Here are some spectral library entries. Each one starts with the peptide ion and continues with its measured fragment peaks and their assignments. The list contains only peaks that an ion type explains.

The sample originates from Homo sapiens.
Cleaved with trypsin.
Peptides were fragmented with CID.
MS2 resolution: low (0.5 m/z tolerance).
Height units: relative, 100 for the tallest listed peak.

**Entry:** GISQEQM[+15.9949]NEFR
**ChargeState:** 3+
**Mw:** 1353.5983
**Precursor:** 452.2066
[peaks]
322.3 9 [y2+]
421.0 8 [y6++]
434.3 29 [y3-NH3+]
446.4 100 [precursor-H2O+++]
485.5 16 [y7++]
565.4 6 [y4+]
593.1 27 [y9++]
Estimated probability: 0.99